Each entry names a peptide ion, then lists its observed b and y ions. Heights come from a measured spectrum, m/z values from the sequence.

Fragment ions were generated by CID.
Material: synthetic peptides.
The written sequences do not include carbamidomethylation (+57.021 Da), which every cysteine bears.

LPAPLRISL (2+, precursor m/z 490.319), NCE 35
(211.144, 12) b2+
(219.134, 2) y2+
(282.181, 13) b3+
(349.732, 14) y6++
(381.255, 2) b7++
(385.250, 18) y7++
(424.771, 15) b8++
(433.777, 100) y8++
(601.403, 3) y5+
(648.419, 2) b6+
(698.456, 50) y6+
(761.503, 3) b7+
(769.493, 29) y7+
(848.535, 2) b8+
(866.546, 6) y8+

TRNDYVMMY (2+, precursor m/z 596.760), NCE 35
(182.081, 15) y1+
(313.122, 42) y2+
(440.703, 12) b7++
(444.162, 29) y3+
(487.226, 2) b4+
(506.223, 91) b8++
(543.231, 9) y4+
(650.289, 12) b5+
(706.294, 1) y5+
(749.358, 58) b6+
(880.398, 100) b7+
(935.364, 1) y7+
(1011.439, 58) b8+

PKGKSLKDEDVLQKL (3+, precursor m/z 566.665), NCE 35
(226.155, 8) b2+
(260.197, 8) y2+
(283.176, 2) b3+
(370.245, 14) b7++
(388.255, 4) y3+
(411.271, 5) b4+
(427.758, 11) b8++
(480.256, 5) y8++
(492.280, 11) b9++
(498.303, 6) b5+
(501.340, 10) y4+
(544.303, 13) y9++
(549.793, 30) b10++
(599.327, 25) b11++
(600.408, 16) y5+
(611.388, 7) b6+
(644.361, 9) y11++
(655.869, 40) b12++
(708.409, 3) y12++
(715.435, 17) y6+
(719.899, 100) b13++
(736.920, 85) y13++
(739.482, 5) b7+
(783.946, 20) b14++
(800.967, 16) y14++
(844.477, 7) y7+
(854.509, 2) b8+
(959.504, 8) y8+
(1197.647, 1) b11+
(1310.731, 1) b12+

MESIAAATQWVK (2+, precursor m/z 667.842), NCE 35
(246.181, 11) y2+
(261.090, 22) b2+
(348.122, 15) b3+
(402.224, 7) y7++
(432.261, 44) y3+
(437.743, 7) y8++
(461.206, 15) b4+
(494.285, 7) y9++
(532.244, 100) b5+
(537.801, 30) y10++
(560.319, 37) y4+
(602.322, 19) y11++
(603.281, 44) b6+
(661.367, 63) y5+
(674.318, 4) b7+
(732.404, 78) y6+
(775.365, 19) b8+
(803.441, 89) y7+
(874.478, 96) y8+
(903.424, 22) b9+
(987.562, 15) y9+
(1074.594, 48) y10+
(1089.503, 22) b10+
(1188.572, 33) b11+

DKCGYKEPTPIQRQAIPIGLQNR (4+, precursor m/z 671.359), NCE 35
(209.114, 1) y3++
(244.129, 3) b2+
(399.235, 51) y7++
(404.160, 7) b3+
(417.220, 6) y3+
(441.195, 5) b7++
(455.777, 3) y8++
(473.231, 1) b12+++
(489.721, 2) b8++
(502.967, 3) y13+++
(525.265, 2) b13+++
(530.305, 5) y4+
(535.318, 7) y14+++
(540.245, 13) b9++
(567.951, 3) b14+++
(569.000, 1) y15+++
(587.326, 47) y5+
(588.771, 17) b10++
(591.630, 16) b15+++
(601.351, 9) y16+++
(624.245, 6) b5+
(629.324, 100) b16+++
(633.375, 7) y11++
(644.366, 6) y17+++
(645.313, 7) b11++
(661.675, 13) b17+++
(687.064, 2) y18+++
(697.405, 5) y12++
(699.370, 5) b18+++
(700.410, 14) y6+
(709.343, 2) b12++
(718.377, 5) b19+++
(741.418, 7) y19+++
(752.340, 5) b6+
(753.947, 6) y13++
(756.072, 5) b20+++
(760.425, 12) y20+++
(787.393, 1) b13++
(797.463, 87) y7+
(798.758, 37) b21+++
(802.473, 62) y14++
(813.769, 45) y21+++
(836.772, 4) b22+++
(851.422, 1) b14++
(852.997, 3) y15++
(881.382, 7) b7+
(886.941, 20) b15++
(901.523, 23) y16++
(910.547, 1) y8+
(943.483, 100) b16++
(966.045, 3) y17++
(1048.552, 3) b18++
(1077.062, 3) b19++
(1079.483, 4) b9+

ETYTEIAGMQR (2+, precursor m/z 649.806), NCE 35
(231.098, 4) b2+
(281.642, 1) y5++
(303.178, 16) y2+
(338.184, 15) y6++
(394.161, 3) b3+
(402.705, 5) y7++
(434.218, 16) y3+
(453.229, 5) y8++
(491.239, 100) y4+
(495.209, 5) b4+
(534.761, 21) y9++
(562.277, 97) y5+
(585.285, 19) y10++
(624.251, 12) b5+
(675.361, 44) y6+
(737.335, 15) b6+
(804.403, 20) y7+
(808.372, 22) b7+
(865.394, 6) b8+
(905.451, 18) y8+
(996.434, 9) b9+
(1068.514, 8) y9+
(1124.493, 10) b10+
(1169.562, 3) y10+

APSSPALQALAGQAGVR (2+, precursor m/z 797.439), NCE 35
(256.129, 2) b3+
(274.187, 2) y2+
(331.209, 11) y3+
(343.161, 7) b4+
(402.246, 20) y4+
(440.214, 3) b5+
(511.251, 7) b6+
(530.305, 13) y5+
(542.317, 2) y11++
(577.836, 1) y12++
(587.326, 100) y6+
(624.335, 19) b7+
(626.362, 59) y13++
(658.363, 92) y7+
(669.878, 12) y14++
(713.394, 5) y15++
(752.394, 36) b8+
(761.920, 35) y16++
(771.447, 63) y8+
(823.431, 14) b9+
(842.484, 95) y9+
(936.515, 30) b10+
(970.543, 86) y10+
(1007.552, 35) b11+
(1064.573, 8) b12+
(1083.627, 34) y11+
(1154.664, 15) y12+
(1192.632, 19) b13+
(1251.717, 94) y13+
(1263.669, 13) b14+
(1320.691, 3) b15+
(1338.749, 11) y14+
(1419.759, 11) b16+
(1425.781, 11) y15+

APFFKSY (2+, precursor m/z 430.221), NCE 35
(169.097, 8) b2+
(182.081, 5) y1+
(269.113, 2) y2+
(316.166, 3) b3+
(346.176, 23) y5++
(394.703, 100) y6++
(397.208, 4) y3+
(463.234, 1) b4+
(544.277, 11) y4+
(591.329, 2) b5+
(678.361, 3) b6+
(691.345, 30) y5+
(788.398, 2) y6+

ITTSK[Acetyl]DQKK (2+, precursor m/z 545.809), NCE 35
(215.139, 11) b2+
(275.208, 7) y2+
(344.679, 4) b6++
(388.219, 6) y6++
(403.266, 15) y3+
(438.743, 100) y7++
(472.756, 10) b8++
(489.267, 100) y8++
(518.293, 31) y4+
(573.324, 5) b5+
(688.399, 34) y5+
(775.431, 31) y6+
(816.410, 5) b7+
(876.479, 74) y7+
(944.505, 11) b8+
(977.526, 11) y8+

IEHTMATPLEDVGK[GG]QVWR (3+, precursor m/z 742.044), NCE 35
(243.134, 4) b2+
(294.666, 1) y4++
(342.163, 3) b6++
(361.198, 43) y2+
(380.193, 10) b3+
(415.735, 11) y5++
(441.213, 8) b8++
(444.246, 15) y6++
(460.267, 29) y3+
(481.241, 11) b4+
(493.780, 32) y7++
(497.755, 5) b9++
(551.294, 11) y8++
(562.276, 8) b10++
(588.325, 42) y4+
(612.281, 13) b5+
(615.815, 8) y9++
(619.790, 20) b11++
(669.324, 13) b12++
(672.357, 5) y10++
(683.318, 27) b6+
(697.835, 25) b13++
(720.883, 41) y11++
(771.407, 23) y12++
(784.366, 39) b7+
(806.926, 18) y13++
(818.904, 10) b14++
(830.463, 20) y5+
(872.446, 27) y14++
(881.419, 5) b8+
(882.933, 13) b15++
(887.485, 100) y6+
(922.970, 23) y15++
(932.467, 19) b16++
(986.553, 19) y7+
(991.499, 15) y16++
(994.503, 11) b9+
(1025.507, 38) b17++
(1056.021, 4) y17++
(1101.580, 16) y8+
(1123.545, 8) b10+
(1230.623, 8) y9+
(1238.572, 22) b11+
(1337.641, 10) b12+
(1394.662, 4) b13+
(1440.759, 3) y11+